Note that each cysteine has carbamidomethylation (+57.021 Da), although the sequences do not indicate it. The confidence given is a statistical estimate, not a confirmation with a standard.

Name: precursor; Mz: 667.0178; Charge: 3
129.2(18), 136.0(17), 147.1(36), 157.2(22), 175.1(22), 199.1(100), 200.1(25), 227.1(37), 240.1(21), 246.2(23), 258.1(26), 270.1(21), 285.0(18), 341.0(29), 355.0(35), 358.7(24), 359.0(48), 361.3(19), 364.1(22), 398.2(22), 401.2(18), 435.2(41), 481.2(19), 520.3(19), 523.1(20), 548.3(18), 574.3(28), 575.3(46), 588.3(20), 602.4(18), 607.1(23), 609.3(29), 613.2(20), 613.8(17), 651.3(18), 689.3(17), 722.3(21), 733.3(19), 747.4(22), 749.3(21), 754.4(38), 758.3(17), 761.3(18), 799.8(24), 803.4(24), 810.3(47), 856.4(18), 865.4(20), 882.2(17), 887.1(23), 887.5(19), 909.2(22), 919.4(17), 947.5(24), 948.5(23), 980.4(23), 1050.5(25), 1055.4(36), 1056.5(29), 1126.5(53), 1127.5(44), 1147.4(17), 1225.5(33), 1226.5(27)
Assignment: IIASEFIVAHDLDVDDVK - confident
Calculated monoisotopic mass: 1998.0310 Da | Intensity explained: 34% | Source protein: RuBisCO accumulation factor 1 (raf1, Q10XM9) | Protein positions: 120-137 | Organism: Trichodesmium erythraeum | Order not shown by the fragments: A3-I7, H10-D11, L12-D13, V14-D15
Assignments: [(147.1, "y1"), (246.2, "y2"), (361.3, "y3"), (575.3, "y5"), (803.4, "y7"), (1055.4, "y9"), (1126.5, "y10"), (1225.5, "y11"), (613.2, "y11^2"), (887.1, "y16^2"), (227.1, "b2"), (199.1, "a2"), (270.1, "a3"), (1056.5, "y9+i"), (1127.5, "y10+i"), (1226.5, "y11+i")]

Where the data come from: In terms of species, the sample is from Trichodesmium erythraeum IMS101. Experimental condition: strain: IMS101. Digestion: trypsin. Tandem mass spectra were obtained on Orbitrap Fusion. Fragment masses are of low resolution, good to about 0.5 m/z.